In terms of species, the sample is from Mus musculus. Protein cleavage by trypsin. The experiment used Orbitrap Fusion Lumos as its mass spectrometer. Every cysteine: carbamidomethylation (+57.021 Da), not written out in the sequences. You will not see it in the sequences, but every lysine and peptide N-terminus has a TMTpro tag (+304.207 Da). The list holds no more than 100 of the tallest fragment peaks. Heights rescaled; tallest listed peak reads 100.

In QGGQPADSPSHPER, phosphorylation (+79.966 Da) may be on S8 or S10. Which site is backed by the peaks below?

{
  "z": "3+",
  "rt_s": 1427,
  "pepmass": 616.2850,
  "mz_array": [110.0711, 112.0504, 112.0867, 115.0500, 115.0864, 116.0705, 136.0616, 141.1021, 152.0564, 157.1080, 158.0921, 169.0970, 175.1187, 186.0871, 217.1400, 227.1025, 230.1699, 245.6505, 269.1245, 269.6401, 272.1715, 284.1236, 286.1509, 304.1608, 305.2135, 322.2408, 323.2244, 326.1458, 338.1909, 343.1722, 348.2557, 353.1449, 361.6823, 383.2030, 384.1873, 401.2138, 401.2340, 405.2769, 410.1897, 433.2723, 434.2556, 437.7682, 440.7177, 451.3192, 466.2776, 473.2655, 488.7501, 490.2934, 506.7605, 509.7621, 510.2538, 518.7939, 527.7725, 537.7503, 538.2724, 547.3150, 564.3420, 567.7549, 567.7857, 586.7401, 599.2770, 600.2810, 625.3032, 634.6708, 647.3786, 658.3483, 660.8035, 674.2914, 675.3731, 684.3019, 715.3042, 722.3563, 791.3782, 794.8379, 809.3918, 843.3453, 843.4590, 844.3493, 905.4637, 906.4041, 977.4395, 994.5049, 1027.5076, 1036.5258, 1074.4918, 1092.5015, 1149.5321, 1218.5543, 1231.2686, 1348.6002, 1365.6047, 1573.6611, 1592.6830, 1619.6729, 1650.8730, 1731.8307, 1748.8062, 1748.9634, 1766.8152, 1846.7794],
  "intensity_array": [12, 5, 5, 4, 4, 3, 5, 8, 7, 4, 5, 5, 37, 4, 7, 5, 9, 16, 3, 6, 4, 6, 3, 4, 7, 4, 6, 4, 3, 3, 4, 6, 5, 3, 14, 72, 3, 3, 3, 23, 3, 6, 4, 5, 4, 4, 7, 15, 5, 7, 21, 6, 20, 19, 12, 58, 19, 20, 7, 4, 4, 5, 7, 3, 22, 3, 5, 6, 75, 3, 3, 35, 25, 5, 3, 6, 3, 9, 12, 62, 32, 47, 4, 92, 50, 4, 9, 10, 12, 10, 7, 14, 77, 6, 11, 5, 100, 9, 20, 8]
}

The site turns out to be S8: QGGQPADS(ph)PSHPER. The ions y6++ at 361.6823, y5 at 625.3032 and y6 at 722.3563 fit S8 and not S10.

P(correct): 0.99
Fragment ions: {"675.3731": "b4", "401.2138": "y3", "906.4041": "y8-H3PO4", "547.3150": "b3", "1074.4918": "y10-H3PO4", "175.1187": "y1", "722.3563": "y6", "977.4395": "y9-H3PO4", "791.3782": "y7-H3PO4", "433.2723": "b1", "647.3786": "a4", "537.7503": "y10-H3PO4++", "490.2934": "b2", "384.1873": "y3-NH3", "538.2724": "y4", "110.0711": "H immonium", "141.1021": "internal PA-CO", "625.3032": "y5", "305.2135": "whole tag", "269.6401": "y4++", "284.1236": "internal PAD", "158.0921": "y1-NH3", "227.1025": "internal PE", "361.6823": "y6++", "169.0970": "internal PA", "112.0867": "R-NH3 immonium", "1027.5076": "b8-H3PO4", "586.7401": "y10++", "473.2655": "b2-NH3", "157.1080": "y1-H2O", "304.1608": "y2", "186.0871": "internal GQ", "115.0500": "internal GG", "658.3483": "b4-NH3", "383.2030": "y3-H2O", "843.4590": "b6", "286.1509": "y2-H2O", "405.2769": "a1", "715.3042": "b11-NH3++"}